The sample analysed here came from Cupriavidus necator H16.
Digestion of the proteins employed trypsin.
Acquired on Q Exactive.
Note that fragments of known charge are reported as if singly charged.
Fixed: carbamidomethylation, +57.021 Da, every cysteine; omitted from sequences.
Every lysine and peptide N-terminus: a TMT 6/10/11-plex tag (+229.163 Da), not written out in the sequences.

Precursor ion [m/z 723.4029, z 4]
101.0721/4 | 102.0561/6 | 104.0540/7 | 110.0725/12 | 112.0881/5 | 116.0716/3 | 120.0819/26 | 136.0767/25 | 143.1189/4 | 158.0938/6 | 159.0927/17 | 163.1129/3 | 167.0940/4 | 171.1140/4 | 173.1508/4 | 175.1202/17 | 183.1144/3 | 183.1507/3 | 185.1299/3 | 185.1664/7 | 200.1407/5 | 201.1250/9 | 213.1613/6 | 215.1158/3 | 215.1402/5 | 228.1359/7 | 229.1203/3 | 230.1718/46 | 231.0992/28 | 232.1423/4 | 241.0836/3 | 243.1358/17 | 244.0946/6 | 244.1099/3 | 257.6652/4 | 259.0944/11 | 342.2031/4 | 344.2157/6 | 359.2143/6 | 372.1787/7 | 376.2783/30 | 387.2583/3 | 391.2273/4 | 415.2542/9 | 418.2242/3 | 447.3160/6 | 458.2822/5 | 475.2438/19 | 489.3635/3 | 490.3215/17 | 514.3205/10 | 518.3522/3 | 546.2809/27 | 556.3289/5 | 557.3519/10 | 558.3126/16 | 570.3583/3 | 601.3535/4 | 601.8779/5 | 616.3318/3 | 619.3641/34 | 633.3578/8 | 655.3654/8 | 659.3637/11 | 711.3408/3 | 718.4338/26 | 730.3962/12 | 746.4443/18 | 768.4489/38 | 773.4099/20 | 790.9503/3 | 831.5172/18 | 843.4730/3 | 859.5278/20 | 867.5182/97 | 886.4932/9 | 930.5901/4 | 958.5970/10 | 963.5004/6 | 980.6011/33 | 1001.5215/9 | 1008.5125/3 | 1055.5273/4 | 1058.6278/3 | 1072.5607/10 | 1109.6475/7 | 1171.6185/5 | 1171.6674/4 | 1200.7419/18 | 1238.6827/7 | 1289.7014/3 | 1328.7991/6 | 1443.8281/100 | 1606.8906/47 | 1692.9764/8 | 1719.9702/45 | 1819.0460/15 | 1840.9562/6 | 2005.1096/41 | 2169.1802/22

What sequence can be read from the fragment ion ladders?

The neutral mass calculated from the precursor m/z 723.4029 and charge 4+ is 2889.582 Da.

With water plus a proton (19.018) as the starting point, the y ladder from the C-terminus reads:
y1 175.1202: +156.1024 = R
y2 232.1423: +57.0221 = G
y3 418.2242: +186.0819 = W
y4 475.2438: +57.0196 = G
y5 546.2809: +71.0371 = A
y6 659.3637: +113.0828 = L/I
y7 773.4099: +114.0462 = N
y8 886.4932: +113.0833 = L/I
y9 1001.5215: +115.0283 = D
y10 1072.5607: +71.0392 = A
y11 1171.6185: +99.0578 = V
Step from the last y ion to MH+: 1718.97 = residues left unassigned

Stepping through the b ions from the N-terminus, beginning from a proton (1.007):
b1 344.2157: +343.2084 = N with the terminal +229.16
b2 415.2542: +71.0385 = A
b3 514.3205: +99.0663 = V
b5 730.3962: +216.0757 = possibly D + T, or E + S (order not shown)
b7 1200.7419: +470.3457 = possibly K(+229.16) + L/I (order not shown)
b8 1328.7991: +128.0572 = Q
b9 1443.8281: +115.0290 = D
b10 1606.8906: +163.0625 = Y
b11 1719.9702: +113.0796 = L/I
b12 1819.0460: +99.0758 = V
b 2005.1096: +186.0636 = possibly W, or A + D, or E + G (order not shown)

These steps get as far as NAV[216.0757 Da][470.3457 Da]QDYLVADLNLAGWGR, leaving the gaps open. Read L as L or I.

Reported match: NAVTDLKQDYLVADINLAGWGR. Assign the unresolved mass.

TD weighs 216.075, for the gap of 216.0757.
LK(+229.16) weighs 470.342, for the gap of 470.3457.
The whole peptide comes to 2889.575 Da, against 2889.582 measured.

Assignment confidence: 0.99
Labelled peaks: imm Q (101.0721); imm R-NH3 (112.0881); imm Y (136.0767); internal AV-CO (143.1189); y1-NH3+ (158.0938); imm W (159.0927); internal AV (171.1140); y1+ (175.1202); internal VT-H2O (183.1144); internal LA (185.1299); internal LV-CO (185.1664); internal IN-CO (200.1407); internal VT (201.1250); internal LV (213.1613); y2-NH3+ (215.1158); internal IN (228.1359); internal DL (229.1203); cleaved tag (230.1718); y2+ (232.1423); internal QD (244.0946); internal GW (244.1099); b1+ (344.2157); a2+ (387.2583); b2+ (415.2542); y3+ (418.2242); y4+ (475.2438); b3+ (514.3205); y5+ (546.2809); internal KQD (601.3535); y6+ (659.3637); b5+ (730.3962); y7+ (773.4099); y8+ (886.4932); y9+ (1001.5215); y10-NH3+ (1055.5273); y10+ (1072.5607); y11+ (1171.6185); b7+ (1200.7419); y20++ (1238.6827); b8+ (1328.7991); b9+ (1443.8281); b10+ (1606.8906); b11+ (1719.9702); b12+ (1819.0460); b14+ (2005.1096)